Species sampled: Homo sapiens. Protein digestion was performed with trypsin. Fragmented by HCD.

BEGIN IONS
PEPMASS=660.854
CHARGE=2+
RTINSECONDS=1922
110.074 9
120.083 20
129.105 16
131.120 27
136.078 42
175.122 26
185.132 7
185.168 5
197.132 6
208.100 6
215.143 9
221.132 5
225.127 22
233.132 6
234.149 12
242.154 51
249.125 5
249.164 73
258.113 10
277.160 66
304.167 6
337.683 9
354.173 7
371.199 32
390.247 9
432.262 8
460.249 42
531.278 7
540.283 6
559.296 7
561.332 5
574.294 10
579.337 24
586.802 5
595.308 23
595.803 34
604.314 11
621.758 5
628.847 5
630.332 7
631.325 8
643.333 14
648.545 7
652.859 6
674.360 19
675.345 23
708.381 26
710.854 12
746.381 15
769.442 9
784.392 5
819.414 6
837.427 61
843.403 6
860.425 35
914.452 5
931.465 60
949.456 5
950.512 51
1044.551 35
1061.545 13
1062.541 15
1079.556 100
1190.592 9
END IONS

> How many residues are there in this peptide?
Residue count: 10.

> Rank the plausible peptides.
IQEIQ[Deamidated]TFRER
Conf.: 99%

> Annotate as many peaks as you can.
120.083  imm. F
175.122  y1
221.132  TF-CO internal
225.127  b2-NH3
242.154  b2
249.125  TF internal
258.113  QE internal
304.167  y2
354.173  b3-NH3
371.199  b3
531.278  y8-H2O 2+
540.283  y8 2+
595.308  b5-H2O
595.803  y9-NH3 2+
604.314  y9 2+
708.381  y5
819.414  y6-H2O
837.427  y6
950.512  y7
1061.545  y8-H2O
1062.541  y8-NH3
1079.556  y8
1190.592  y9-NH3

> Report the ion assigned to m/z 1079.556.
Ion: y8. m/z: 1079.556. Corresponds to the last 8 residues (EIQTFRER), charge 1+.